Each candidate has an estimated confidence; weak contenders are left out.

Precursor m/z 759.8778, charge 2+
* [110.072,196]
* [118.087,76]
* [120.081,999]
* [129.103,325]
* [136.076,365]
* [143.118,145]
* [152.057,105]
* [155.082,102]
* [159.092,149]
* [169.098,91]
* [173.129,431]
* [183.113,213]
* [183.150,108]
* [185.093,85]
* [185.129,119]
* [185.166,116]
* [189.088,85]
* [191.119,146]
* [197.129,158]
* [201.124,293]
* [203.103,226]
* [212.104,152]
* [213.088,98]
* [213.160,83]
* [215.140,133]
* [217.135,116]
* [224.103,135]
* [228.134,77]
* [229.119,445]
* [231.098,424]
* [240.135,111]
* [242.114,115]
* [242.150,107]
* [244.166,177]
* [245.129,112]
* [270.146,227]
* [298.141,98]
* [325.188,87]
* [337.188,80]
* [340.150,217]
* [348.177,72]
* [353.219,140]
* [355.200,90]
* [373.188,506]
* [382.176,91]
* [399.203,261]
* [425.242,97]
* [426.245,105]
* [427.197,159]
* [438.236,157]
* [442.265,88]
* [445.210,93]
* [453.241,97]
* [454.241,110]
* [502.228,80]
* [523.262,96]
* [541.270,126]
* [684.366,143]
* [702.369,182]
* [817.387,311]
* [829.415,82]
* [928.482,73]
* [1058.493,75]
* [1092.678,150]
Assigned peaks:
- 118.087: y(1)+
- 120.081: F immonium
- 224.103: int(PGS-H2O)
- 229.119: y(2)-H2O+
- 242.114: int(PGS)
- 270.146: a(3)+
- 298.141: b(3)+
- 348.177: y(3)+
- 355.200: int(PGSI)
- 373.188: int(PFQ)
- 427.197: b(4)-H2O+
- 445.210: b(4)+
- 702.369: y(7)+
- 817.387: b(7)+
- 1058.493: b(10)+
Best match: EPAFPFQPGSITEV
Probability: 0.80
Other possibilities: something unlisted (confidence 0.20)

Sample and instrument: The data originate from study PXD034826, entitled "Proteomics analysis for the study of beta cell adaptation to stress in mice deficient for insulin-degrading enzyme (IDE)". The sample material stems from Mus musculus. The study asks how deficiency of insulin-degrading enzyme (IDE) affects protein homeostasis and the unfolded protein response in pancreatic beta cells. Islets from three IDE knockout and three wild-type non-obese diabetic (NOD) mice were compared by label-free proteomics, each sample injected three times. Experimental condition: strain: NOD; material: pancreatic islets. Protease for the digest: trypsin. The data come from timsTOF. Fragment m/z values are singly charged equivalents where a charge could be assigned, and as recorded otherwise.